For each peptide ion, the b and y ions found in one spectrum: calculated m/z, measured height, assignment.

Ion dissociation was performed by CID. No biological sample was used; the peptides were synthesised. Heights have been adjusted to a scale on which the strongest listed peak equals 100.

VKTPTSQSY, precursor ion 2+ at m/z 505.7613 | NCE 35
(182.081,14%) "y1"
(228.171,41%) "b2"
(269.113,18%) "y2"
(329.218,18%) "b3"
(397.172,6%) "y3"
(415.224,11%) "b8++"
(426.271,1%) "b4"
(456.227,2%) "y8++"
(484.204,8%) "y4"
(527.319,6%) "b5"
(585.251,3%) "y5"
(614.351,3%) "b6"
(682.304,31%) "y6"
(742.409,21%) "b7"
(783.352,100%) "y7"
(829.441,23%) "b8"
(911.447,5%) "y8"

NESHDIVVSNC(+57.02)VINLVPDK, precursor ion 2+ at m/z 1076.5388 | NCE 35
(359.193,86%) "y3"
(458.261,23%) "y4"
(468.184,4%) "b4"
(548.257,3%) "b10++"
(571.345,6%) "y5"
(583.211,27%) "b5"
(677.806,6%) "b12++"
(679.361,10%) "y12++"
(685.388,25%) "y6"
(696.295,46%) "b6"
(734.348,3%) "b13++"
(785.437,3%) "y14++"
(791.370,1%) "b14++"
(795.363,59%) "b7"
(798.472,15%) "y7"
(842.951,1%) "y15++"
(847.912,28%) "b15++"
(894.432,66%) "b8"
(897.540,14%) "y8"
(911.480,21%) "y16++"
(945.973,6%) "b17++"
(954.996,27%) "y17++"
(981.464,17%) "b9"
(1003.486,10%) "b18++"
(1019.517,11%) "y18++"
(1057.571,8%) "y9"
(1095.506,3%) "b10"
(1171.614,20%) "y10"
(1255.537,6%) "b11"
(1258.646,76%) "y11"
(1354.606,13%) "b12"
(1357.714,69%) "y12"
(1456.783,59%) "y13"
(1467.690,30%) "b13"
(1569.867,17%) "y14"
(1581.733,6%) "b14"
(1684.894,7%) "y15"
(1694.817,25%) "b15"
(1793.885,100%) "b16"

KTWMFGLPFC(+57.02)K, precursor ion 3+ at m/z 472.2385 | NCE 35
(276.136,69%) "y4++"
(332.678,2%) "y5++"
(347.673,2%) "b5++"
(361.189,2%) "y6++"
(376.183,4%) "b6++"
(432.725,46%) "b7++"
(434.723,3%) "y7++"
(454.212,7%) "y3"
(547.270,4%) "b4"
(551.265,100%) "y4"
(634.801,2%) "b10++"
(694.338,2%) "b5"
(721.370,4%) "y6"
(751.360,24%) "b6"
(864.444,22%) "b7"

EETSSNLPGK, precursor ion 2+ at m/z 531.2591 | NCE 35
(204.134,4%) "y2"
(259.092,4%) "b2"
(301.187,100%) "y3"
(402.217,11%) "y8++"
(414.271,14%) "y4"
(615.346,17%) "y6"
(702.378,12%) "y7"
(761.331,7%) "b7"
(803.426,13%) "y8"
(915.405,1%) "b9"
(932.468,2%) "y9"

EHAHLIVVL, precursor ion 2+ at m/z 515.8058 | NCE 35
(231.170,14%) "y2"
(330.239,3%) "y3"
(351.190,1%) "b6++"
(400.724,28%) "b7++"
(443.323,1%) "y4"
(450.259,100%) "b8++"
(451.285,3%) "y8++"
(588.289,2%) "b5"
(701.373,10%) "b6"
(764.503,1%) "y7"
(800.441,29%) "b7"
(899.510,8%) "b8"

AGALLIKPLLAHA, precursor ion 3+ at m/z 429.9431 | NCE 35
(129.066,17%) "b2"
(200.103,16%) "b3"
(227.114,8%) "y2"
(298.151,4%) "y3"
(311.190,56%) "y6++"
(313.187,26%) "b4"
(334.229,18%) "b7++"
(375.237,21%) "y7++"
(382.755,6%) "b8++"
(411.235,11%) "y4"
(439.297,17%) "b9++"
(488.321,100%) "y9++"
(495.839,3%) "b10++"
(524.319,8%) "y5"
(531.358,34%) "b11++"
(539.355,35%) "b6"
(544.863,62%) "y10++"
(580.382,87%) "y11++"
(599.887,96%) "b12++"
(608.892,91%) "y12++"
(621.372,77%) "y6"
(667.450,8%) "b7"
(749.467,3%) "y7"

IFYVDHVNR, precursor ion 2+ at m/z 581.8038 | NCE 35
(175.119,3%) "y1"
(261.160,21%) "b2"
(263.148,3%) "y4++"
(289.162,7%) "y2"
(320.662,5%) "y5++"
(370.196,6%) "y6++"
(388.230,10%) "y3"
(424.223,23%) "b3"
(451.728,100%) "y7++"
(523.292,5%) "b4"
(525.289,91%) "y4"
(638.318,5%) "b5"
(640.316,53%) "y5"
(739.385,40%) "y6"
(775.377,6%) "b6"
(874.446,9%) "b7"
(902.448,54%) "y7"
(988.489,4%) "b8"
(1049.516,3%) "y8"

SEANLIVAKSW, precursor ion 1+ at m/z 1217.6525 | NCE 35
(402.162,1%) "b4"
(420.224,5%) "y3"
(491.261,11%) "y4"
(515.246,11%) "b5"
(590.330,14%) "y5"
(628.330,14%) "b6"
(703.414,5%) "y6"
(727.398,21%) "b7"
(798.436,26%) "b8"
(816.498,2%) "y7"
(926.531,12%) "b9"
(1001.578,9%) "y9"
(1013.563,100%) "b10"